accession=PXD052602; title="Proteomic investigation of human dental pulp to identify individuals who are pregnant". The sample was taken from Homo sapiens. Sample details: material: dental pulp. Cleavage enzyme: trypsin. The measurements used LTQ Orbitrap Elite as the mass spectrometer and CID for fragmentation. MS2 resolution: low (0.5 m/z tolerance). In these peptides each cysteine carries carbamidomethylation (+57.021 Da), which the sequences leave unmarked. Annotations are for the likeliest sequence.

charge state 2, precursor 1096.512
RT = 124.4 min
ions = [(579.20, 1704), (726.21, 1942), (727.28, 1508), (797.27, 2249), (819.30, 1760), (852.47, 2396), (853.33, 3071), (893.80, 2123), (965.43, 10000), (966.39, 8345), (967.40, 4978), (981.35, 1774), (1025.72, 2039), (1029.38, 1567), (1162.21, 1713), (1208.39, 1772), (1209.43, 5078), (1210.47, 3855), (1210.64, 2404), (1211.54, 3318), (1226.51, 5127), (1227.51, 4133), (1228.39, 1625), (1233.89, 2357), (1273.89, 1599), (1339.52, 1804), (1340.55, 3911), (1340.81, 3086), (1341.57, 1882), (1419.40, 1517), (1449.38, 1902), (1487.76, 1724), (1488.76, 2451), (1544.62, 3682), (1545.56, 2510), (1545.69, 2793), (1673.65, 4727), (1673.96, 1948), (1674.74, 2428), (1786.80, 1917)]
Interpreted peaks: 579.20 y5+ | 726.21 y6+ | 797.27 y7+ | 852.47 b7+ | 893.80 y16++ | 965.43 y9+ | 981.35 b8+ | 1209.43 b10-H2O+ | 1210.47 b10-H2O+ isotope | 1211.54 y11+ | 1340.55 y12+ | 1487.76 y13+ | 1544.62 y14+ | 1545.56 y14+ isotope | 1673.65 y15+ | 1786.80 y16+
Proposed peptide: EYIIEGFEN[Deamidated]MPAAFMGMLK (90%)
Mods: deamidation on N9; Share of listed intensity explained: 45%; Cleavages seen: 10 of 18; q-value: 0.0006; Protein's organism: Homo sapiens